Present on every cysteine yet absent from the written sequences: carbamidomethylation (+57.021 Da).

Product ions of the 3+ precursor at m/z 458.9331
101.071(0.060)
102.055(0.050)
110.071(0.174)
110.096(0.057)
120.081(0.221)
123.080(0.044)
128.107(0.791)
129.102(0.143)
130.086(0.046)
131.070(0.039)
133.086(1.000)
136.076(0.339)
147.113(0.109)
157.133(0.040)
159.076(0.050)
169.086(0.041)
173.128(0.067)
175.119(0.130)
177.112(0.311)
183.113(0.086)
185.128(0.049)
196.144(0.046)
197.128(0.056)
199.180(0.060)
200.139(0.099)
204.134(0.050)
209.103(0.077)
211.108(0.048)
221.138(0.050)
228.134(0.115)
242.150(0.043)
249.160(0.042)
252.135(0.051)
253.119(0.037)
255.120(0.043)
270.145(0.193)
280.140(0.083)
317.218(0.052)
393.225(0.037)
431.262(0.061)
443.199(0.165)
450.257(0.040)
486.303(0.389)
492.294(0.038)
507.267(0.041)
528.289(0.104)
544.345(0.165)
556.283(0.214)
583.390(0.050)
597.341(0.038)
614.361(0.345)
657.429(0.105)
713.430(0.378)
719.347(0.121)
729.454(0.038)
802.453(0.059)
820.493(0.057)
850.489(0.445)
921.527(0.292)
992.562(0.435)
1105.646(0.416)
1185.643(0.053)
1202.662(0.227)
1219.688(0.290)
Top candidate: [Acetyl]-LNLAAHVQPITR - 65%
Precursor neutral mass: 1373.777 Da
Ion assignments: 128.107 a1 | 850.489 y7 | 992.562 y9 | 1105.646 y10 | 486.303 y4 | 713.430 y6 | 614.361 y5 | 921.527 y8 | 1219.688 y11 | 1202.662 y11-NH3 | 270.145 b2 | 110.071 imm(H) | 175.119 y1 | 228.134 NL internal | 200.139 NL-CO internal | 280.140 AAH internal | 209.103 AH internal | 101.071 imm(Q) | 252.135 b2-H2O | 185.128 LA internal | 242.150 a2 | 157.133 LA-CO internal | 597.341 y5-NH3 | 253.119 b2-NH3 | 393.225 LAAH internal

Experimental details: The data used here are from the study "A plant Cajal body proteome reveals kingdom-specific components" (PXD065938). The origin of the sample is Nicotiana benthamiana. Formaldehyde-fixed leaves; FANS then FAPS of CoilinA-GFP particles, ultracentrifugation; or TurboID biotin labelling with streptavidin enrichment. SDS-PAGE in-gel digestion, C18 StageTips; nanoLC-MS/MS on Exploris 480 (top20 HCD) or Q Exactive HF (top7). Sample conditions: material: leaf nuclear fractions and isolated Cajal bodies; extract: fluorescence-activated sorted nuclei and particles, crosslink reversed; method: label-free, Orbitrap Exploris 480, top20 HCD; pooled peak list. The protease used was trypsin. Note that fragments of known charge are reported as if singly charged.